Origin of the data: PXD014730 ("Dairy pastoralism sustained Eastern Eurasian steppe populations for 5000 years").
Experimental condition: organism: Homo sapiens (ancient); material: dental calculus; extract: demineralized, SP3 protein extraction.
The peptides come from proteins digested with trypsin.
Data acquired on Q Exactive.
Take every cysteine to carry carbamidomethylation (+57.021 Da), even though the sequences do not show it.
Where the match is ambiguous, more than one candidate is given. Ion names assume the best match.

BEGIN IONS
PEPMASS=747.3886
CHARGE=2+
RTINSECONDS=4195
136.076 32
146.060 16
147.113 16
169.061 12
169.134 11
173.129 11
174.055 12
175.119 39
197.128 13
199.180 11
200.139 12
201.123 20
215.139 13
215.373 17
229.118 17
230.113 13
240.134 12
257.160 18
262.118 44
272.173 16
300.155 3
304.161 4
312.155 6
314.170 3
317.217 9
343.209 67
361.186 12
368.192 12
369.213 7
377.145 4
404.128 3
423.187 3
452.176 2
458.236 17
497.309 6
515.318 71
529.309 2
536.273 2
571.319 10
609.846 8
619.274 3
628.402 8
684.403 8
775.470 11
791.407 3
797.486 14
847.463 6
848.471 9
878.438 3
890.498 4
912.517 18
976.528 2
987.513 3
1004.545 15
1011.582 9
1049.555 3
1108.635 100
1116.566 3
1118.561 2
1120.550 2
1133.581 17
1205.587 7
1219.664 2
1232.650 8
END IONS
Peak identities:
147.11 → y_1
317.22 → y_3
515.32 → y_5
628.40 → y_6
775.47 → y_7
890.50 → y_8
1004.55 → y_9
1133.58 → y_10
1232.65 → y_11
262.12 → b_2
361.19 → b_3
200.14 → y_2-H2O
201.12 → y_2-NH3
497.31 → y_5-H2O
987.51 → y_9-NH3
369.21 → PTVA internal
377.15 → NDF internal
First choice: AW[Trp->Kynurenin]VENDFIPTVAK, 90%
Molecular formula: C69H104N16O21
Monoisotopic mass: 1492.7562 Da
Share of listed intensity explained: 31%
Bond coverage: 9 of 12
Precursor neutral mass: 1492.763 Da
Stretches of unproven order: A1-W2, P9-T10, V11-A12